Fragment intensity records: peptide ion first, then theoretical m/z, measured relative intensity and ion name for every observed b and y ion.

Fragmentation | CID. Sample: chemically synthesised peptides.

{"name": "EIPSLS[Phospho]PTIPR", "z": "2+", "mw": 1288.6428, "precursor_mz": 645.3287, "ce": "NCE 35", "mz_array": [524.265, 272.172, 475.739, 583.356, 750.355, 1047.523, 540.303, 243.134, 375.681, 385.256, 1018.486, 486.303, 580.807, 863.439, 1115.538], "intensity_array": [1.000, 0.100, 0.060, 0.050, 0.050, 0.040, 0.030, 0.020, 0.020, 0.020, 0.020, 0.010, 0.010, 0.010, 0.010], "ion": ["y9 2+", "y2", "y8 2+", "y5", "y6", "y9", "b5", "b2", "y6 2+", "y3", "b9", "y4", "y10 2+", "y7", "b10"]}

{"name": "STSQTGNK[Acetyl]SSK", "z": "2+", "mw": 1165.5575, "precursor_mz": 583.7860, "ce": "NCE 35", "mz_array": [489.746, 505.225, 763.394, 321.177, 662.347, 846.395, 978.485, 540.270, 276.119, 891.453, 446.230, 404.178, 491.282, 605.325, 562.247, 189.087, 382.201, 234.145], "intensity_array": [1.000, 0.790, 0.550, 0.390, 0.370, 0.290, 0.260, 0.240, 0.220, 0.200, 0.180, 0.170, 0.150, 0.120, 0.110, 0.080, 0.050, 0.030], "ion": ["y9 2+", "b5", "y7", "y3", "y6", "b8", "y9", "y10 2+", "b3", "y8", "y8 2+", "b4", "y4", "y5", "b6", "b2", "y7 2+", "y2"]}

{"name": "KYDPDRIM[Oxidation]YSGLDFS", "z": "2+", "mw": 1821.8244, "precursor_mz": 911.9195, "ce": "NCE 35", "mz_array": [785.864, 1416.646, 407.193, 859.398, 728.350, 1204.567, 619.272, 788.346, 1035.493, 1198.556, 1531.673, 888.457, 625.283, 775.373, 847.872, 1285.588, 671.808, 708.827, 1694.737, 292.166, 643.298, 766.340, 1342.610, 1455.694, 538.251, 599.782, 935.382, 1570.721], "intensity_array": [1.000, 0.750, 0.430, 0.430, 0.190, 0.140, 0.130, 0.130, 0.100, 0.100, 0.080, 0.070, 0.040, 0.040, 0.040, 0.040, 0.030, 0.030, 0.030, 0.020, 0.020, 0.020, 0.020, 0.020, 0.010, 0.010, 0.010, 0.010], "ion": ["b13 2+", "y12", "b3", "b14 2+", "b12 2+", "y10", "b5", "y7", "b8", "b9", "y13", "b7", "y6", "b6", "y14 2+", "b10", "b11 2+", "y12 2+", "y14", "b2", "b10 2+", "y13 2+", "b11", "b12", "y5", "b9 2+", "y8", "b13"]}

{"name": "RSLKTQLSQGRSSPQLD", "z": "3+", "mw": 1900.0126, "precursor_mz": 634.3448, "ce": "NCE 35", "mz_array": [827.953, 829.447, 715.397, 884.495, 472.240, 671.881, 559.272, 763.924, 859.427, 247.129, 457.775, 485.319, 537.762, 550.315, 586.367, 714.426, 772.905, 802.405, 357.224, 414.259, 494.246, 521.804, 594.304, 987.485, 1074.517, 357.716, 658.334], "intensity_array": [1.000, 0.290, 0.170, 0.080, 0.070, 0.050, 0.040, 0.040, 0.040, 0.030, 0.030, 0.030, 0.030, 0.030, 0.030, 0.030, 0.030, 0.030, 0.020, 0.020, 0.020, 0.020, 0.020, 0.020, 0.020, 0.010, 0.010], "ion": ["b15 2+", "y15 2+", "b13 2+", "b16 2+", "y4", "b12 2+", "y5", "b14 2+", "y8", "y2", "b8 2+", "b4", "y10 2+", "b10 2+", "b5", "b6", "y14 2+", "y7", "b3", "b7 2+", "y9 2+", "b9 2+", "y11 2+", "y9", "y10", "b6 2+", "y12 2+"]}

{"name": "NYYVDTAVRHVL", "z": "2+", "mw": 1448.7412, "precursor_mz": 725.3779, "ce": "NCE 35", "mz_array": [659.831, 610.296, 910.510, 795.484, 586.825, 441.177, 1009.579, 668.356, 524.330, 694.436, 623.399, 1082.526, 1172.642, 655.272, 1219.585, 278.114, 541.767, 926.425, 368.229, 540.245, 827.357, 505.293, 455.759, 756.320, 231.170, 398.245], "intensity_array": [1.000, 0.770, 0.370, 0.350, 0.330, 0.320, 0.290, 0.230, 0.200, 0.180, 0.150, 0.150, 0.150, 0.100, 0.100, 0.060, 0.060, 0.060, 0.050, 0.050, 0.040, 0.030, 0.020, 0.020, 0.010, 0.010], "ion": ["b11 2+", "b10 2+", "y8", "y7", "y10 2+", "b3", "y9", "y11 2+", "y4", "y6", "y5", "b9", "y10", "b5", "b10", "b2", "b9 2+", "b8", "y3", "b4", "b7", "y9 2+", "y8 2+", "b6", "y2", "y7 2+"]}

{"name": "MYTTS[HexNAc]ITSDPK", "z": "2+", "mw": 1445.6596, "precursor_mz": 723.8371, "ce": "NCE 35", "mz_array": [1203.509, 244.166, 950.468, 1152.563, 547.272, 660.356, 295.111, 1001.450, 396.159, 446.225, 1300.561, 1051.515, 359.193, 576.785, 658.317, 497.206, 274.140, 900.402, 475.737, 787.318, 1315.626, 330.682, 526.261, 1088.482], "intensity_array": [1.000, 0.890, 0.670, 0.650, 0.530, 0.530, 0.470, 0.430, 0.290, 0.260, 0.240, 0.230, 0.180, 0.180, 0.090, 0.070, 0.050, 0.050, 0.040, 0.040, 0.030, 0.020, 0.020, 0.020], "ion": ["b9", "y2", "y7", "y9", "y5", "y6", "b2", "b7", "b3", "y4", "b10", "y8", "y3", "y9 2+", "y10 2+", "b4", "y5 2+", "b6", "y7 2+", "b5", "y10", "y6 2+", "y8 2+", "b8"]}

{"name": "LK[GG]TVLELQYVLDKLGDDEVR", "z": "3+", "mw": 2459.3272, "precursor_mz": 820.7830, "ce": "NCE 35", "mz_array": [1053.060, 690.305, 803.389, 518.257, 953.002, 972.046, 896.460, 356.229, 931.484, 1002.536, 466.246, 1046.511, 1159.595, 274.187, 403.230, 831.938, 1094.081, 457.277, 798.472, 886.022, 556.345, 711.367, 1029.560, 1039.615, 633.284, 669.429, 775.396, 580.301, 601.843, 911.556, 1258.664, 629.836, 829.480, 914.533, 1202.678, 1301.746, 1421.727, 1529.857, 456.282, 520.311, 651.377, 1143.615, 1174.129, 1414.830, 523.759, 707.919, 765.432], "intensity_array": [1.000, 0.310, 0.260, 0.240, 0.210, 0.200, 0.190, 0.180, 0.140, 0.140, 0.120, 0.120, 0.110, 0.100, 0.090, 0.090, 0.090, 0.080, 0.080, 0.080, 0.070, 0.060, 0.060, 0.060, 0.050, 0.050, 0.050, 0.040, 0.040, 0.040, 0.040, 0.030, 0.030, 0.030, 0.030, 0.030, 0.030, 0.030, 0.020, 0.020, 0.020, 0.020, 0.020, 0.020, 0.010, 0.010, 0.010], "ion": ["y18 2+", "y6", "y7", "y4", "y16 2+", "b16 2+", "y15 2+", "b2", "y8", "y17 2+", "y8 2+", "y9", "y10", "y2", "y3", "y14 2+", "b18 2+", "b3", "b6", "b14 2+", "b4", "y12 2+", "b17 2+", "b8", "y5", "b5", "y13 2+", "y10 2+", "b9 2+", "b7", "y11", "y11 2+", "b13 2+", "b15 2+", "b9", "b10", "y12", "b12", "b7 2+", "b8 2+", "b10 2+", "b19 2+", "y19 2+", "b11", "y9 2+", "b11 2+", "b12 2+"]}

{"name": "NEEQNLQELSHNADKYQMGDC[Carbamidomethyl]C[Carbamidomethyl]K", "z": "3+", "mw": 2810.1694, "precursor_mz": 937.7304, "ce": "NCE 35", "mz_array": [1155.999, 1284.549, 857.343, 1042.435, 1173.009, 1220.028, 978.406, 913.885, 595.244, 1061.385, 467.174, 813.827, 856.380, 770.263, 1098.506, 639.223, 745.297, 1189.480, 898.322, 1021.464, 1086.984, 957.435, 728.321, 1622.704, 373.135, 688.276, 652.757, 1333.039, 1304.507, 1507.677, 501.194, 582.201, 615.237, 811.856, 1489.587, 449.664, 754.342, 985.422, 1115.495, 1253.024, 1322.597, 1436.640, 531.196, 875.903, 1185.538, 1375.544, 307.143, 1713.678, 1626.646, 1750.799, 1955.804], "intensity_array": [1.000, 0.980, 0.730, 0.610, 0.550, 0.520, 0.500, 0.490, 0.360, 0.340, 0.310, 0.310, 0.310, 0.300, 0.280, 0.230, 0.210, 0.170, 0.160, 0.160, 0.150, 0.140, 0.130, 0.130, 0.100, 0.100, 0.090, 0.090, 0.060, 0.060, 0.050, 0.050, 0.050, 0.050, 0.050, 0.040, 0.040, 0.040, 0.040, 0.040, 0.040, 0.040, 0.030, 0.030, 0.030, 0.030, 0.020, 0.020, 0.010, 0.010, 0.010], "ion": ["y19 2+", "y21 2+", "y14 2+", "y17 2+", "b20 2+", "y20 2+", "y16 2+", "y15 2+", "y9 2+", "y8", "y3", "y13 2+", "b7", "y6", "b9", "y5", "y12 2+", "y9", "y7", "b17 2+", "b18 2+", "b16 2+", "b6", "b14", "b3", "y11 2+", "y10 2+", "b22 2+", "y10", "b13", "b4", "y4", "b5", "b14 2+", "y12", "y7 2+", "b13 2+", "b8", "b19 2+", "b21 2+", "b11", "b12", "y8 2+", "b15 2+", "b10", "y11", "y2", "y14", "y13", "b15", "y16"]}

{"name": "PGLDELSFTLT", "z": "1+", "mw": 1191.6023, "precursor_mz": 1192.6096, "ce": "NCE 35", "mz_array": [1073.551, 625.319, 383.193, 960.467, 512.235, 859.420, 712.351, 810.424, 681.382, 1038.535, 925.451], "intensity_array": [1.000, 0.745, 0.667, 0.627, 0.431, 0.431, 0.274, 0.059, 0.039, 0.039, 0.020], "ion": ["b10", "b6", "b4", "b9", "b5", "b8", "b7", "y7", "y6", "y9", "y8"]}

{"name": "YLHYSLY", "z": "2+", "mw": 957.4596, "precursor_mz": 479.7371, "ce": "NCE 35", "mz_array": [777.393, 277.155, 182.081, 414.214, 295.165, 664.309, 389.200, 398.205, 577.277, 682.320, 545.261, 795.404, 332.658, 382.197], "intensity_array": [1.000, 0.740, 0.690, 0.150, 0.130, 0.120, 0.080, 0.070, 0.060, 0.050, 0.040, 0.030, 0.020, 0.020], "ion": ["b6", "b2", "y1", "b3", "y2", "b5", "b6 2+", "y6 2+", "b4", "y5", "y4", "y6", "b5 2+", "y3"]}

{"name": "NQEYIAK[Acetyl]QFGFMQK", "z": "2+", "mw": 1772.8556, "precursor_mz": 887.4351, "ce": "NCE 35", "mz_array": [1126.571, 757.370, 610.302, 1055.534, 1239.655, 1164.568, 406.212, 535.215, 1368.658, 1402.719, 1627.757, 1017.500, 553.280, 1499.699, 1221.590, 372.151, 648.299, 719.336, 830.414, 814.382, 1531.761, 611.299, 684.833, 701.863, 766.384, 528.271, 509.254, 582.788, 275.171, 445.224, 620.331, 889.441], "intensity_array": [1.000, 0.900, 0.780, 0.700, 0.700, 0.440, 0.400, 0.400, 0.400, 0.360, 0.360, 0.340, 0.330, 0.310, 0.300, 0.280, 0.280, 0.280, 0.250, 0.220, 0.220, 0.210, 0.190, 0.190, 0.150, 0.090, 0.080, 0.070, 0.050, 0.040, 0.030, 0.020], "ion": ["y9", "y6", "y5", "y8", "y10", "b9", "y3", "b4", "b11", "y11", "b13", "b8", "y4", "b12", "b10", "b3", "b5", "b6", "y13 2+", "b13 2+", "y12", "b10 2+", "b11 2+", "y11 2+", "y12 2+", "y8 2+", "b8 2+", "b9 2+", "y2", "b7 2+", "y10 2+", "b7"]}

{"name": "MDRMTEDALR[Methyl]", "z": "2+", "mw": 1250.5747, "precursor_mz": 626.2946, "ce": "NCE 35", "mz_array": [503.261, 879.333, 373.256, 617.325, 1063.455, 849.413, 488.283, 718.373, 764.307, 950.371, 403.176, 189.135, 382.657, 534.216, 302.219, 560.774], "intensity_array": [1.000, 0.720, 0.530, 0.250, 0.240, 0.180, 0.140, 0.110, 0.110, 0.090, 0.080, 0.060, 0.020, 0.020, 0.010, 0.010], "ion": ["y8 2+", "b7", "y3", "y5", "b9", "y7", "y4", "y6", "b6", "b8", "b3", "y1", "b6 2+", "b4", "y2", "y9 2+"]}